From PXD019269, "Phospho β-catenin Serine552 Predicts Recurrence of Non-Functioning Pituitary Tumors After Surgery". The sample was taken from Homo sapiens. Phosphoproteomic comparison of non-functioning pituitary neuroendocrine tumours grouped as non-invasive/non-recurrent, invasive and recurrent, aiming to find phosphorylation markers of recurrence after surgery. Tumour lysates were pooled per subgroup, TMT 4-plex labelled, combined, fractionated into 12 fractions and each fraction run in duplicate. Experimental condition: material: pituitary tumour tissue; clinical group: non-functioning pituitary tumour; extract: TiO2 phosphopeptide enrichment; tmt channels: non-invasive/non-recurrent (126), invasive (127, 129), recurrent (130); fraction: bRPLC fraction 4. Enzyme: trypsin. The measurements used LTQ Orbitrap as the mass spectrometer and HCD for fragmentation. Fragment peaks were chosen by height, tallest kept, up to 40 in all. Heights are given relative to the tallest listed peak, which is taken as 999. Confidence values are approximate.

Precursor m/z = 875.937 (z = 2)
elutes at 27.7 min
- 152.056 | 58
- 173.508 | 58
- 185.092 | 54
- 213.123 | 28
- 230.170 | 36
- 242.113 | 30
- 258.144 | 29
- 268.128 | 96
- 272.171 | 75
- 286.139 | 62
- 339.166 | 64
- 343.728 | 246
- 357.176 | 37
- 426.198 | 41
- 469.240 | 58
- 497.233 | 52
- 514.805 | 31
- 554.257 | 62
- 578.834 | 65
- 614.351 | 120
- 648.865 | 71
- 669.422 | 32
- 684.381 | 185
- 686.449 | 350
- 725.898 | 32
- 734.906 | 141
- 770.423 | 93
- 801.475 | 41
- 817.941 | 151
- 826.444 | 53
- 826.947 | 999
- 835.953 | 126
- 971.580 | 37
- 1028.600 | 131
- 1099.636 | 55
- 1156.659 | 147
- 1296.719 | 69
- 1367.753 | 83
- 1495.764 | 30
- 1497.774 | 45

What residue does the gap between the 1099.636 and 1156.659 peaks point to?
The peaks are 57.023 apart, matching glycine (G) with residue mass 57.021.

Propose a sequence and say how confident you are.
(ac)-AATAS(ph)AGAGGIDGK(tmt)PR (confident)

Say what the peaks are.
precursor-H3PO4^2+ at 826.947 | y4 at 686.449 | y13-H3PO4^2+ at 684.381 | y10 at 1156.659 | y14-H3PO4^2+ at 734.906 | y8 at 1028.600 | y11^2+ at 614.351 | b3-H2O at 268.128 | y15-H3PO4^2+ at 770.423 | y13-H3PO4 at 1367.753 | y2 at 272.171 | y12-H3PO4^2+ at 648.865 | y12-H3PO4 at 1296.719 | y10^2+ at 578.834 | b4-H2O at 339.166 | b3 at 286.139 | b7-H3PO4 at 554.257 | y9 at 1099.636 | b2 at 185.092 | b6-H3PO4 at 497.233 | y5 at 801.475 | b5-H3PO4 at 426.198 | y7 at 971.580 | b4 at 357.176 | tag ion at 230.170 | y4-NH3 at 669.422 | y8^2+ at 514.805 | a3 at 258.144

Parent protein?
Mitochondrial 2-oxoglutarate/malate carrier protein (SLC25A11, Q02978), residues 2 to 17.